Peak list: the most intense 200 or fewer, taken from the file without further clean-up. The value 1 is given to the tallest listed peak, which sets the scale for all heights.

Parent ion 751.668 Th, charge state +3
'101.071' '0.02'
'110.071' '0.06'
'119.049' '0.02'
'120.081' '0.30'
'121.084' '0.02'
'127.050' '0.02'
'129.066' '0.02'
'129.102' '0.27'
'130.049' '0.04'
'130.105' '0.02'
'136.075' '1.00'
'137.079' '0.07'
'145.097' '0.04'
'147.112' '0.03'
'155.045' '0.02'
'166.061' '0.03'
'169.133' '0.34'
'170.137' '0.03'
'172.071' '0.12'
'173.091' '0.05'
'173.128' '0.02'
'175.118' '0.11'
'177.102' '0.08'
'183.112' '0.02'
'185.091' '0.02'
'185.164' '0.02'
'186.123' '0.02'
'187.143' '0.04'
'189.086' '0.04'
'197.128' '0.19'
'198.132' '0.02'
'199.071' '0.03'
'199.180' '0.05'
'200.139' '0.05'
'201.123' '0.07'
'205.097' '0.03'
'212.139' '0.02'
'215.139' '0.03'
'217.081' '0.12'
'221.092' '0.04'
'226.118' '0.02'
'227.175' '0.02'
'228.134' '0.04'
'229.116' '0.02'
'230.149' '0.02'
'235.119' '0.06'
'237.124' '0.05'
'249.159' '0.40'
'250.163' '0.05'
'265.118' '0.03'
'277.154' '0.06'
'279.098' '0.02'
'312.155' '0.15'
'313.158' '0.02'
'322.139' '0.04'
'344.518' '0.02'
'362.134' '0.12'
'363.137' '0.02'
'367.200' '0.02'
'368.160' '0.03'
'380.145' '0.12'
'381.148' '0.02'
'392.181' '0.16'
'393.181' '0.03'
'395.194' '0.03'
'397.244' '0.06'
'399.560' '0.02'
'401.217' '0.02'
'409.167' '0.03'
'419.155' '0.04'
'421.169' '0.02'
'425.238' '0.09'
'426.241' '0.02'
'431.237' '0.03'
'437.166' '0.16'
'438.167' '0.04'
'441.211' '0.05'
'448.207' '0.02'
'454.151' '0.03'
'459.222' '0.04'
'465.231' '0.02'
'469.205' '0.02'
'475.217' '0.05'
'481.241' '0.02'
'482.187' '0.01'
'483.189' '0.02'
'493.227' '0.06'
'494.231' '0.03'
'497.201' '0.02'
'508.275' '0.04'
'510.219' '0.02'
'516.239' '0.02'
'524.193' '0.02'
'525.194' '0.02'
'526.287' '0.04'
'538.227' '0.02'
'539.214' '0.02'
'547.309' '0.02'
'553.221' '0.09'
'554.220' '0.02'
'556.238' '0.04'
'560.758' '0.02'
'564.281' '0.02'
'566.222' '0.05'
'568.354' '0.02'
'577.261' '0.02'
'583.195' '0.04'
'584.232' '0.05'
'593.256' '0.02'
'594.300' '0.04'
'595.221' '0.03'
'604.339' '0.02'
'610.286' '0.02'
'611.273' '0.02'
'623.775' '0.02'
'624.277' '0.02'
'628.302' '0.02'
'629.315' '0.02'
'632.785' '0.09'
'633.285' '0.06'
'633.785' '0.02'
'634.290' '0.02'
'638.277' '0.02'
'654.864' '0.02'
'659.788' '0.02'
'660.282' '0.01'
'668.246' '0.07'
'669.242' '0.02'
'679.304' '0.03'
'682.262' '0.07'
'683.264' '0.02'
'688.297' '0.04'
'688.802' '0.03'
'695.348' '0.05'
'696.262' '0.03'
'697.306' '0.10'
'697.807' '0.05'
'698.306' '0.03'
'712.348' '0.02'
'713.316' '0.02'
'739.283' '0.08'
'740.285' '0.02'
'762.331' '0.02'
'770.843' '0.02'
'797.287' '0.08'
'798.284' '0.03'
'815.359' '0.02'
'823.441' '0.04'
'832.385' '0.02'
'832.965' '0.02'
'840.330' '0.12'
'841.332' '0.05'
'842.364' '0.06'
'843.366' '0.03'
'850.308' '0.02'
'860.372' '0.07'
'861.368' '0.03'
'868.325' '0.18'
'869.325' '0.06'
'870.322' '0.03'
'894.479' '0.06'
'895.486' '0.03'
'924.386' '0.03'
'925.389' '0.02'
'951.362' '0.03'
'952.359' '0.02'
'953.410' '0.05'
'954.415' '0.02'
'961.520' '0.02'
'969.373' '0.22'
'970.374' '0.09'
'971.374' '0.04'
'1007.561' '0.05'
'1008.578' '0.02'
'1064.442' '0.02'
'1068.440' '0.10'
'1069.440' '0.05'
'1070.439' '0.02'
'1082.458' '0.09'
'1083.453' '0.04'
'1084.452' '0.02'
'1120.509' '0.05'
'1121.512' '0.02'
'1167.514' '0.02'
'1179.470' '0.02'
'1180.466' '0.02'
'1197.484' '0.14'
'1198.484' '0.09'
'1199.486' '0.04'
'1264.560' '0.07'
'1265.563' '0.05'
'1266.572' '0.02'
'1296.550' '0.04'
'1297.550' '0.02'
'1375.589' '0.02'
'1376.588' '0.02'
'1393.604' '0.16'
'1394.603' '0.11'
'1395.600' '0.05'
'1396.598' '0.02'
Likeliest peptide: LYDTYGFPVDLTADVC[Glutathione]R
Posterior probability: 90%
Not ruled out: nothing close
Formula: C98H145N23O34S2
Explained intensity: 65%
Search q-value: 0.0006
Neutral mass: 2251.982 Da
Fragment annotation: 175.118 is y1; 583.195 is y2; 682.262 is y3; 797.287 is y4; 868.325 is y5; 969.373 is y6; 1082.458 is y7; 1197.484 is y8; 1296.550 is y9; 1393.604 is y10; 697.306 is y10(2+); 770.843 is y11(2+); 277.154 is b2; 392.181 is b3; 493.227 is b4; 713.316 is b6; 860.372 is b7; 850.308 is y5-H2O; 951.362 is y6-H2O; 1064.442 is y7-H2O; 1179.470 is y8-H2O; 1375.589 is y10-H2O; 688.297 is y10-H2O(2+); 762.331 is y11-NH3(2+); 475.217 is b4-H2O; 638.277 is b5-H2O; 842.364 is b7-H2O; 249.159 is a2; 465.231 is a4; 832.385 is a7; 145.097 is internal TA-CO; 169.133 is internal PV-CO; 173.091 is internal TA; 177.102 is internal GF-CO; 187.143 is internal LT-CO; 189.086 is internal DT-CO; 197.128 is internal PV; 199.071 is internal DT-H2O; 201.123 is internal DL-CO; 205.097 is internal GF; 215.139 is internal LT; 217.081 is internal DT; 221.092 is internal YG; 229.116 is internal DL; 237.124 is internal TY-CO; 265.118 is internal TY; 279.098 is internal YD; 312.155 is internal PVD; 322.139 is internal TYG; 362.134 is internal YDT-H2O; 368.160 is internal YGF; 380.145 is internal YDT; 401.217 is internal GFPV; 425.238 is internal PVDL; 437.166 is internal DTYG; 459.222 is internal FPVD; 469.205 is internal TYGF; 526.287 is internal PVDLT; 120.081 is immonium F; 136.075 is immonium Y; 121.084 is immonium F iso1; 137.079 is immonium Y iso1; 170.137 is internal PV-CO iso1; 198.132 is internal PV iso1; 250.163 is a2 iso1; 313.158 is internal PVD iso1; 363.137 is internal YDT-H2O iso1; 381.148 is internal YDT iso1; 393.181 is b3 iso1; 426.241 is internal PVDL iso1; 438.167 is internal DTYG iso1; 494.231 is b4 iso1; 683.264 is y3 iso1; 688.802 is y10-H2O(2+) iso1; 697.807 is y10(2+) iso1; 698.306 is y10(2+) iso2; 798.284 is y4 iso1; 843.366 is b7-H2O iso1; 861.368 is b7 iso1; 869.325 is y5 iso1; 870.322 is y5 iso2; 952.359 is y6-H2O iso1; 970.374 is y6 iso1; 971.374 is y6 iso2; 1083.453 is y7 iso1; 1084.452 is y7 iso2; 1180.466 is y8-H2O iso1; 1198.484 is y8 iso1; 1199.486 is y8 iso2; 1297.550 is y9 iso1; 1376.588 is y10-H2O iso1; 1394.603 is y10 iso1; 1395.600 is y10 iso2; 1396.598 is y10 iso3

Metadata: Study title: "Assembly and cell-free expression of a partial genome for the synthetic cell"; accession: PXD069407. Sample conditions: material: cell-free expression reaction (PURE system); time: 16 h at 37 °C; extract: tryptic digest. Proteins were proteolysed with trypsin. Mass spectrometer used: Q Exactive.